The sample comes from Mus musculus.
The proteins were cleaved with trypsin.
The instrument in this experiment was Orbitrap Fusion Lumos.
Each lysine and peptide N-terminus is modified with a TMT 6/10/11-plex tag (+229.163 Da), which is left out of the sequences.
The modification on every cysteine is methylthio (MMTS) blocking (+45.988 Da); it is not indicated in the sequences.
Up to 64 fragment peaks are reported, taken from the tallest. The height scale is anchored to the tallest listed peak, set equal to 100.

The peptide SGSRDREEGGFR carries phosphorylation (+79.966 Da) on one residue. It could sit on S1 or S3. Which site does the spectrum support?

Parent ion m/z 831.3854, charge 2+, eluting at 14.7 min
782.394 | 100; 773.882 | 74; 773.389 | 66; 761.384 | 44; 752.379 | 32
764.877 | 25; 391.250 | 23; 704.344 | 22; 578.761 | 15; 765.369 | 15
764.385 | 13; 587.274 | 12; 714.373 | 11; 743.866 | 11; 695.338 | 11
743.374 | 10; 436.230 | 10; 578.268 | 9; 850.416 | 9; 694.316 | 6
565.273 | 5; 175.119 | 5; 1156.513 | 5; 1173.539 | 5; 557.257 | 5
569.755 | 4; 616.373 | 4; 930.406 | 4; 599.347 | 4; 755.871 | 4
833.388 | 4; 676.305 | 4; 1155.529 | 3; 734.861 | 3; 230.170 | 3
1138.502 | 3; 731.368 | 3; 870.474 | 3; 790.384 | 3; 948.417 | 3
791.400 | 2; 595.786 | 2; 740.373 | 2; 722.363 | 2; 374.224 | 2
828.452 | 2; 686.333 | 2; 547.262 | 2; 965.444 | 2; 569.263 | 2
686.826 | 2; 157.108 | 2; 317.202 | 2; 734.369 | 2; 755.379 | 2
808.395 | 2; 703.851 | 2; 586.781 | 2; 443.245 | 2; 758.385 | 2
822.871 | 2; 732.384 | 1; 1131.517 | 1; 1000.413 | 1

Site = S3; peptide = SGS(+79.97)RDREEGGFR. For b1 at 317.202 and b2 at 374.224, S3 gives a match and placement on S1 gives none.

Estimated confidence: 0.99
Ions assigned: 175.119 [y1], 436.230 [y4], 565.273 [y5], 694.316 [y6], 850.416 [y7], 965.444 [y8], 317.202 [b1], 374.224 [b2], 157.108 [y1-H2O], 547.262 [y5-H2O], 676.305 [y6-H2O], 833.388 [y7-NH3], 948.417 [y8-NH3], 595.786 [y10-H3PO4²⁺], 443.245 [b3-H3PO4], 599.347 [b4-H3PO4], 714.373 [b5-H3PO4], 870.474 [b6-H3PO4], 695.338 [b11-H3PO4²⁺], 782.394 [prec-H3PO4²⁺], 822.871 [prec-NH3²⁺], 230.170 [whole tag]